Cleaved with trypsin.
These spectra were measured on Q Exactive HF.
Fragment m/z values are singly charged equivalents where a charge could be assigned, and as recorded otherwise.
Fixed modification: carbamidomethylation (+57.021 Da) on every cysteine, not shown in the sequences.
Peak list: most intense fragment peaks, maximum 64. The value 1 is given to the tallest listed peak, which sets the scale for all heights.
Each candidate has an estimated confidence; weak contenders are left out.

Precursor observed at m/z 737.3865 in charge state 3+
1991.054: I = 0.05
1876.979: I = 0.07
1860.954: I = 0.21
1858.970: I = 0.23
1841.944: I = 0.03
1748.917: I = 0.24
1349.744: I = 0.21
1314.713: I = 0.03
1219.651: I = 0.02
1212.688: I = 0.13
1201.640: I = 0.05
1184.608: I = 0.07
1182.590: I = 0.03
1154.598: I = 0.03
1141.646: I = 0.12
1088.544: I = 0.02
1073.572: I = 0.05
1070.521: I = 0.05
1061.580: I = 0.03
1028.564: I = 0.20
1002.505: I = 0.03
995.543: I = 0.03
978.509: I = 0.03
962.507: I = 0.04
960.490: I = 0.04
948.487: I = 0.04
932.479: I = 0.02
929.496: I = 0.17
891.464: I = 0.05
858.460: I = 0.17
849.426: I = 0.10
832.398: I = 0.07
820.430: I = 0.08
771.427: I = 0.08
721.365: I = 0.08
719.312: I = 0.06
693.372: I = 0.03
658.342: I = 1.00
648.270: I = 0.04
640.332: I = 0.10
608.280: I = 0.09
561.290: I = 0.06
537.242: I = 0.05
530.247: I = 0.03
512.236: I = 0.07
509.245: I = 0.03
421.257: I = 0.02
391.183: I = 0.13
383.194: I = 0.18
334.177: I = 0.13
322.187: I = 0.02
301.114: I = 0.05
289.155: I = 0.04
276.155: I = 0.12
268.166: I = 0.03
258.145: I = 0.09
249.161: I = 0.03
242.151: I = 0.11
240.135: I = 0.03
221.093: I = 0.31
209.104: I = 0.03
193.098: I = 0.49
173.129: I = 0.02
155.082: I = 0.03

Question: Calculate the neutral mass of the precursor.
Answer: It comes to 2209.138 Da, via (m/z − 1.00728) × 3.

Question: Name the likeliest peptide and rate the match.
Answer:
* GYLQGNEVHALVASLPGIDEK | firm

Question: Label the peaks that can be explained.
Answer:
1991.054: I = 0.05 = unknown
1876.979: I = 0.07 = y18
1860.954: I = 0.21 = unknown
1858.970: I = 0.23 = y18-18
1841.944: I = 0.03 = unknown
1748.917: I = 0.24 = y17
1349.744: I = 0.21 = y13
1314.713: I = 0.03 = unknown
1219.651: I = 0.02 = unknown
1212.688: I = 0.13 = y12
1201.640: I = 0.05 = unknown
1184.608: I = 0.07 = unknown
1182.590: I = 0.03 = b11
1154.598: I = 0.03 = a11
1141.646: I = 0.12 = y11
1088.544: I = 0.02 = unknown
1073.572: I = 0.05 = unknown
1070.521: I = 0.05 = unknown
1061.580: I = 0.03 = unknown
1028.564: I = 0.20 = y10
1002.505: I = 0.03 = unknown
995.543: I = 0.03 = y19^2+
978.509: I = 0.03 = unknown
962.507: I = 0.04 = unknown
960.490: I = 0.04 = unknown
948.487: I = 0.04 = unknown
932.479: I = 0.02 = unknown
929.496: I = 0.17 = y9
891.464: I = 0.05 = unknown
858.460: I = 0.17 = y8
849.426: I = 0.10 = unknown
832.398: I = 0.07 = unknown
820.430: I = 0.08 = unknown
771.427: I = 0.08 = y7
721.365: I = 0.08 = unknown
719.312: I = 0.06 = unknown
693.372: I = 0.03 = unknown
658.342: I = 1.00 = y6
648.270: I = 0.04 = unknown
640.332: I = 0.10 = y6-18
608.280: I = 0.09 = unknown
561.290: I = 0.06 = y5
537.242: I = 0.05 = unknown
530.247: I = 0.03 = unknown
512.236: I = 0.07 = int. PGIDE
509.245: I = 0.03 = unknown
421.257: I = 0.02 = int. VHAL
391.183: I = 0.13 = y3
383.194: I = 0.18 = int. PGID
334.177: I = 0.13 = b3
322.187: I = 0.02 = int. HAL
301.114: I = 0.05 = int. GNE
289.155: I = 0.04 = unknown
276.155: I = 0.12 = y2
268.166: I = 0.03 = int. LPG
258.145: I = 0.09 = y2-18
249.161: I = 0.03 = unknown
242.151: I = 0.11 = int. LQ
240.135: I = 0.03 = unknown
221.093: I = 0.31 = b2
209.104: I = 0.03 = int. HA
193.098: I = 0.49 = a2
173.129: I = 0.02 = unknown
155.082: I = 0.03 = int. PG

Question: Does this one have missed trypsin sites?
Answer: It has none.

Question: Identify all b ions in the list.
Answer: b2, b3 and b11.

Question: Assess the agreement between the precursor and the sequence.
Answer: Compared with the calculated m/z (737.3866), the error amounts to -0.1 ppm.